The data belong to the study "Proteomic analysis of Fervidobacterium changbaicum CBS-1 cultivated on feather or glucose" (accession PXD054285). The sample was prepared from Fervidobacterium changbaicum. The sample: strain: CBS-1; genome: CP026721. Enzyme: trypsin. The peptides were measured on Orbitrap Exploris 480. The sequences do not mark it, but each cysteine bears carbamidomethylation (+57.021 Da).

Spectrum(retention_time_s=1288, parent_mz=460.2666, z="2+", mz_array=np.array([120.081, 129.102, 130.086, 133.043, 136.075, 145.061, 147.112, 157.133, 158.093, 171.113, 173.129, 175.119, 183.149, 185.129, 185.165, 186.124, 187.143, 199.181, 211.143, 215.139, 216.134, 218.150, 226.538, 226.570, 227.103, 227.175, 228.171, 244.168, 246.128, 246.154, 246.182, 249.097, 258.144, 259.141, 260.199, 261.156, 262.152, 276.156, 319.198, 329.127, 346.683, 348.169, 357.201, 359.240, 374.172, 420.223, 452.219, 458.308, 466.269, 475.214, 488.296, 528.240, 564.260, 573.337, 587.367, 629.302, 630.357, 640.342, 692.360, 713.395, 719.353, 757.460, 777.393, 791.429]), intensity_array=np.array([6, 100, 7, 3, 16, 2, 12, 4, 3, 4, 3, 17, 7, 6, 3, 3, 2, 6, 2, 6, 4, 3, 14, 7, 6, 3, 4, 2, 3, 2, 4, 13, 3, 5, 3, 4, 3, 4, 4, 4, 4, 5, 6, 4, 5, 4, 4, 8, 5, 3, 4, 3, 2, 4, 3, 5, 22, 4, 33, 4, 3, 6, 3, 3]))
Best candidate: KVPEFTAK
ID confidence: 0.99
Mods: none
Molecular formula: C43H70N10O12
Theoretical neutral mass: 918.5175 Da
Error: +1.3 ppm
Intensity explained: 41%
Bond coverage: 6 of 7
Species: Fervidobacterium changbaicum
Measured neutral mass: 918.519 Da
Order not fixed by the main ion series: P3-E4
Annotation: immonium F at 120.081, y_1-H2O at 129.102, y_1-NH3 at 130.086, y_1 at 147.112, b_2-NH3 at 211.143, y_2 at 218.150, b_2 at 228.171, y_3 at 319.198, y_6++ at 346.683, y_4 at 466.269, y_6 at 692.360, y_7 at 791.429